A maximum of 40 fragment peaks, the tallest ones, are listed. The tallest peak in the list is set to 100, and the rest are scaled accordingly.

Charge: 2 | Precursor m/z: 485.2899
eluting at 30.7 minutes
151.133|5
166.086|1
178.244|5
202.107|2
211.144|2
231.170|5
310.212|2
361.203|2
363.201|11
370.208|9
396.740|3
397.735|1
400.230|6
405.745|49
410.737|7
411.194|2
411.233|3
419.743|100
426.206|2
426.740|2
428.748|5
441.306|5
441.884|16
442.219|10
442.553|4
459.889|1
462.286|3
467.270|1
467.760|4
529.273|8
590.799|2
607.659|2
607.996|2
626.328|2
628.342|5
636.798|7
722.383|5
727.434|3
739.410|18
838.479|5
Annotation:
- y2 +VL, 231.170
- y4 +PL, 441.306
- b3 +KRD, 400.230
- b4 +E, 529.273
- b5 +P, 626.328
- b6 +L, 739.410
- b6++, 370.208
- b7 +V, 838.479
- b7++, 419.743
- b6-NH3, 722.383
- b6-H2O++, 361.203
- b7-H2O++, 410.737
- b7-NH3++, 411.233
- int(PL), 211.144
- int(PLV), 310.212
Likeliest peptide: KRDEPLVL
Assignment confidence: 98%
Mods: none | Molecular formula: C43H76N12O13 | Precursor mass error: -0.2 ppm | Intensity explained: 54% | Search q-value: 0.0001 | Source protein: E3 ubiquitin-protein ligase RNF169 (RNF169, Q8NCN4) | Position in protein: 228-235 | Species: Homo sapiens | Neutral mass: 968.565 Da | Residues whose order the peaks leave open: K1-D3

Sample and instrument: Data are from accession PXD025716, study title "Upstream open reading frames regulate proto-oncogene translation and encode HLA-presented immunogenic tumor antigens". The sample under study is from Homo sapiens. Sample details: material: CD34-enriched hematopoietic progenitor cells from mobilized blood; clinical group: benign (no hematological malignancy); extract: HLA class I peptides (W6/32 immunoaffinity); method: nano-LC-MS/MS, Orbitrap Fusion Lumos, CID, positive. The peptides went into the measurement without being digested by a protease. Fragmented using CID.